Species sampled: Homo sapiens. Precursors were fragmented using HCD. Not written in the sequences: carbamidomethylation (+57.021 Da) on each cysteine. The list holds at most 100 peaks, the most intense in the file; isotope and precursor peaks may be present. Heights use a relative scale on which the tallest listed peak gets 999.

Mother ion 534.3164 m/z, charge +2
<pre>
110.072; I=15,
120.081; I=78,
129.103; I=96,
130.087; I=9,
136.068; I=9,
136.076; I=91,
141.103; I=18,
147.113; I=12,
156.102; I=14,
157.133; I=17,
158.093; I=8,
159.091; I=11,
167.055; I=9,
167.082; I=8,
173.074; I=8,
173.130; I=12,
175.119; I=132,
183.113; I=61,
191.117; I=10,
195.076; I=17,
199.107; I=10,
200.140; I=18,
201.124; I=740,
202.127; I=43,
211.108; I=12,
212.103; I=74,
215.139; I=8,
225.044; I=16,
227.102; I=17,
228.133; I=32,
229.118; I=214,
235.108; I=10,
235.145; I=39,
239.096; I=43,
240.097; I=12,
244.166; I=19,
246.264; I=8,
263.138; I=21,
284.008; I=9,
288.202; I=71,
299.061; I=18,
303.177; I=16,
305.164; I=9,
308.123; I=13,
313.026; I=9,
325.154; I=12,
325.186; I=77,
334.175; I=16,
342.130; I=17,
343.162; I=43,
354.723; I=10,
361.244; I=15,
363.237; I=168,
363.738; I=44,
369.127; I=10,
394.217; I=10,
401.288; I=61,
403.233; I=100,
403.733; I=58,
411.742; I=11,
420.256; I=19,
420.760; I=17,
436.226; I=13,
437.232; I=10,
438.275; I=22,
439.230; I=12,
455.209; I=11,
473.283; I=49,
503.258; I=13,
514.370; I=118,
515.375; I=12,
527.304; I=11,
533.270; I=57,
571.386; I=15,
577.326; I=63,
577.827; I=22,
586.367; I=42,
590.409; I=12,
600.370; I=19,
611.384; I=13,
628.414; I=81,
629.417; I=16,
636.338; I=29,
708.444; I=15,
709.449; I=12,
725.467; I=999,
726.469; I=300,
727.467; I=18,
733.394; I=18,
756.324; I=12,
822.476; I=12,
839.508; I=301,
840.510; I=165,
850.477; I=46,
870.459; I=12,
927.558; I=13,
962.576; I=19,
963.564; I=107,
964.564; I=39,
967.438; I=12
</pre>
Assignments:
- y1, 175.119
- y2, 288.202
- y3, 401.288
- y4, 514.370
- y5, 628.414
- y6, 725.467
- y6(2+), 363.237
- y7, 839.508
- y7(2+), 420.256
- b2, 229.118
- b3, 343.162
- y1-17, 158.093
- y5-17, 611.384
- y6-17, 708.444
- y6-17(2+), 354.723
- y7-17, 822.476
- y7-17(2+), 411.742
- b2-18, 211.108
- b3-18, 325.154
- a2, 201.124
- internal LN-28, 200.140
- internal NP, 212.103
- internal LN, 228.133
- internal LNP, 325.186
- internal LNPN, 439.230
- a2 M+1, 202.127
- y6(2+) M+1, 363.738
- y7(2+) M+1, 420.760
- y4 M+1, 515.375
- y5 M+1, 629.417
- y6-17 M+1, 709.449
- y6 M+1, 726.469
- y6 M+2, 727.467
- y7 M+1, 840.510
Top hit: N[Deamidated]LNPNLILR - 99%
Molecular formula: C47H82N14O14
Calculated monoisotopic mass: 1066.6135 Da
Error: +4.4 ppm
Share of listed intensity explained: 70%
Bonds covered: 7 of 8
From protein: Zinc finger protein 621 (ZNF621, Q6ZSS3)
Residues the ladder does not order: N1-L2